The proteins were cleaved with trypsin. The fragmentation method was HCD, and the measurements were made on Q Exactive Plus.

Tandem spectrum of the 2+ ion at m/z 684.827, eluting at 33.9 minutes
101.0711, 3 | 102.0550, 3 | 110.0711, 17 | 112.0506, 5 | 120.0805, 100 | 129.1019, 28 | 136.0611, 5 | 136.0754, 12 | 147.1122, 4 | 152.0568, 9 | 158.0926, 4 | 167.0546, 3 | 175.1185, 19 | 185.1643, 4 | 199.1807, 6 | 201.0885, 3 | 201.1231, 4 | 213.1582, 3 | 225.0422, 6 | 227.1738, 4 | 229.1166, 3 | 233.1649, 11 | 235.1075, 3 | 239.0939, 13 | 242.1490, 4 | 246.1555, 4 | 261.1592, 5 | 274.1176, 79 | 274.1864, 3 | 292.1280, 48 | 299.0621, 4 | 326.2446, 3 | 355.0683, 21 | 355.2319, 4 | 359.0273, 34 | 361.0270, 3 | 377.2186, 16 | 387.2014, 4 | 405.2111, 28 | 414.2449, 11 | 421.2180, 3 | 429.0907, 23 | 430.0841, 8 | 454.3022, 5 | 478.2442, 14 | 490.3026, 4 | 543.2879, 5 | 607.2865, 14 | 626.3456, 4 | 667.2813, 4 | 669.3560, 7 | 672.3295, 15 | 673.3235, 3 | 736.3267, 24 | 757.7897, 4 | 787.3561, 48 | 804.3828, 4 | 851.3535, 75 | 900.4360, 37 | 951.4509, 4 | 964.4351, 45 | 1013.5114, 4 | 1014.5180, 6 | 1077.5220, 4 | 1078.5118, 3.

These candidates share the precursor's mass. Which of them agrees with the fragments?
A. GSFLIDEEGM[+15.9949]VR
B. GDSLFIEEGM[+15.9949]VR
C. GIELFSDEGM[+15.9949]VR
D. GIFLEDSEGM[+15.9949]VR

It's A: GSFLIDEEGM[+15.9949]VR. Compare the matched b and y ions: 11 for A, 6 for B, 5 for C and 5 for D.

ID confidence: secure, 99%
Annotated peaks:
* 102.0550 = imm E
* 120.0805 = imm F
* 158.0926 = y1-NH3
* 175.1185 = y1
* 199.1807 = internal-LI-CO
* 201.1231 = internal-ID-CO
* 227.1738 = internal-LI
* 229.1166 = internal-ID
* 233.1649 = internal-FL-CO
* 235.1075 = internal-SF
* 261.1592 = internal-FL
* 274.1176 = b3-H2O
* 274.1864 = y2
* 292.1280 = b3
* 377.2186 = a4
* 387.2014 = b4-H2O
* 405.2111 = b4
* 414.2449 = y4-CH4SO
* 421.2180 = y3
* 478.2442 = y4
* 543.2879 = y5-CH4SO
* 607.2865 = y5
* 672.3295 = y6-CH4SO
* 736.3267 = y6
* 787.3561 = y7-CH4SO
* 851.3535 = y7
* 900.4360 = y8-CH4SO
* 964.4351 = y8
* 1077.5220 = y9